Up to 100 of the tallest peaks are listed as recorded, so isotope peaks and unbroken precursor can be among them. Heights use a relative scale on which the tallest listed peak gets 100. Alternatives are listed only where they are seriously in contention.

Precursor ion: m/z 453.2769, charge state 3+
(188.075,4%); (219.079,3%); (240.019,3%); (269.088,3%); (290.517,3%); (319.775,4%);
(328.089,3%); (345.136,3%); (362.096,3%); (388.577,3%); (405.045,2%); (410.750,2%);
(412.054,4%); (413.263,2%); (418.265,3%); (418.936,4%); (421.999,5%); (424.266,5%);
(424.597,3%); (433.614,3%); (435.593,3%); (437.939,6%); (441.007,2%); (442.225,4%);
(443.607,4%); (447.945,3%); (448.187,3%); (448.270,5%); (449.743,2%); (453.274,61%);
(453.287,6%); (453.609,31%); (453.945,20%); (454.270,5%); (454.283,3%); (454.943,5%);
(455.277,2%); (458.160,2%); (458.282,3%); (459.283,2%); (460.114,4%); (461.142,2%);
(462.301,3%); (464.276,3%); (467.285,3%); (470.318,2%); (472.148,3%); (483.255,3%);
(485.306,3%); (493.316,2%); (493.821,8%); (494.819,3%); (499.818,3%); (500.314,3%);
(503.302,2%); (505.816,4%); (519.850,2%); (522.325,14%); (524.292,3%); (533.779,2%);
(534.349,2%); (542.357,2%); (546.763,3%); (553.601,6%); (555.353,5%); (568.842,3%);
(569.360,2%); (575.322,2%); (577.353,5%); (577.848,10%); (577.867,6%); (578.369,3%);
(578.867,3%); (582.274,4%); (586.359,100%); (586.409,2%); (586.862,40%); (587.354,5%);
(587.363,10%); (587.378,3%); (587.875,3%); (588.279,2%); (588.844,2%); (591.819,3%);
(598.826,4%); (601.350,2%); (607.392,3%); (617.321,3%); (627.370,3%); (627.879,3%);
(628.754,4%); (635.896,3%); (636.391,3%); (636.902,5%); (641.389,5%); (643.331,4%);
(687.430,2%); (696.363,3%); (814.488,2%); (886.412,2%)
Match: SVQKRAIRTLW
Certainty: very likely
PTMs: none
Observed mass: 1356.809 Da
Order taken from the database: R5-I7, R8-L10
Fragment ions:
  413.263 internal-QKR
  453.274 p+++
  453.609 p+++ 13C
  453.945 p+++ 13C2
  454.283 p+++ 13C3
  458.282 y7++
  522.325 y8++
  568.842 b10-NH3++
  575.322 y4
  577.353 b10++
  577.848 y9-NH3++
  586.359 y9++
  586.862 y9++ 13C
  587.363 y9++ 13C2
  627.370 y10-NH3++
  635.896 y10++

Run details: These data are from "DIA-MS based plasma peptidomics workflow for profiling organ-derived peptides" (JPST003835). The sample analysed here came from Mus musculus. Sample conditions: material: liver; extract: endogenous peptide extract. The peptides under study were measured in the absence of a protease digestion step. The instrument was timsTOF HT.